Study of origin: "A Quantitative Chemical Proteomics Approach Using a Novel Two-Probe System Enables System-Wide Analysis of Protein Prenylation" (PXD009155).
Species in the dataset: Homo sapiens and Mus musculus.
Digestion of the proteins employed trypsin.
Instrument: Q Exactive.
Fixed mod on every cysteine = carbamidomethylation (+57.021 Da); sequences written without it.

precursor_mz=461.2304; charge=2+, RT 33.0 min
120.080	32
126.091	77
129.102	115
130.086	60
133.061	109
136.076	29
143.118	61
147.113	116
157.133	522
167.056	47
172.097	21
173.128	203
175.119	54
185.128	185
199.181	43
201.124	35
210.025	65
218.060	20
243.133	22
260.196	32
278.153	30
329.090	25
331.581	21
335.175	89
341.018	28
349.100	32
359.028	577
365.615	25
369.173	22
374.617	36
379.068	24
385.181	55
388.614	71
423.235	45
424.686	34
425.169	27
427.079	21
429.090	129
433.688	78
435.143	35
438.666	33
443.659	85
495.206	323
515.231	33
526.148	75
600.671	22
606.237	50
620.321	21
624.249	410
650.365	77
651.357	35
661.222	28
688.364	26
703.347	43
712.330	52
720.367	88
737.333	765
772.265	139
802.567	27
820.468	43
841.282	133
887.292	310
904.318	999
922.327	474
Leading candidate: ALIECGMK
Estimated confidence: 0.99
Chemical formula: C38H68N10O12S2
Theoretical neutral mass: 920.4460 Da
Bonds covered: 6 of 7
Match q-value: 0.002
Source protein: Protein tyrosine phosphatase type IVA 2 (PTP4A2, Q12974)
Taxon: Homo sapiens
Cleavage: one end was not made by the enzyme
What each peak is: y1-H2O 129.102, y1-NH3 130.086, y1 147.113, a2 157.133, b2 185.128, y2 278.153, y3 335.175, internal CGM 349.100, y6(2+) 369.173, y4 495.206, y5-H2O 606.237, y5 624.249, y6 737.333